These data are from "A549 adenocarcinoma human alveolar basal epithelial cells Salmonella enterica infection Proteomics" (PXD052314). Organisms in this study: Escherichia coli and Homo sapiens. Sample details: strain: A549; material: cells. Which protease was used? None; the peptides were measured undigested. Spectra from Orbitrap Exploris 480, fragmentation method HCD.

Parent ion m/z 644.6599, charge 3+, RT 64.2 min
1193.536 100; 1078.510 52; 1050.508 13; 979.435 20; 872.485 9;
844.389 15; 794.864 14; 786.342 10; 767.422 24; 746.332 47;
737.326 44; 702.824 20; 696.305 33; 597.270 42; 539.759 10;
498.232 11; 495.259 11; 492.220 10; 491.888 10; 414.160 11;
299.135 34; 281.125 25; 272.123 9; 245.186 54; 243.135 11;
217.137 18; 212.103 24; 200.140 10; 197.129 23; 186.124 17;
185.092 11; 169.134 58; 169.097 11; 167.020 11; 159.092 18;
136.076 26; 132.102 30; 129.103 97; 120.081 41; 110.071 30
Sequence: GSHREEPWVDPNSPVLL, firm
Molecular formula: C86H130N24O27
Share of listed intensity explained: 71%
Labelled peaks:
1193.536 100 "b10+"; 1078.510 52 "b9+"; 1050.508 13 "a9+"; 979.435 20 "b8+"; 872.485 9 "?";
844.389 15 "b15++"; 794.864 14 "b14++"; 786.342 10 "b14-NH3++"; 767.422 24 "?"; 746.332 47 "b13++";
737.326 44 "b13-H2O++"; 702.824 20 "b12++"; 696.305 33 "b6+"; 597.270 42 "b10++"; 539.759 10 "b9++";
498.232 11 "internal-PWVD"; 495.259 11 "internal-PNSPV"; 492.220 10 "?"; 491.888 10 "?"; 414.160 11 "internal-DPNS";
299.135 34 "internal-PNS"; 281.125 25 "internal-PNS-H2O"; 272.123 9 "?"; 245.186 54 "y2+"; 243.135 11 "?";
217.137 18 "?"; 212.103 24 "internal-PN"; 200.140 10 "?"; 197.129 23 "internal-PV"; 186.124 17 "?";
185.092 11 "internal-SP"; 169.134 58 "internal-PV-CO"; 169.097 11 "?"; 167.020 11 "?"; 159.092 18 "imm. W";
136.076 26 "?"; 132.102 30 "y1+"; 129.103 97 "?"; 120.081 41 "?"; 110.071 30 "imm. H"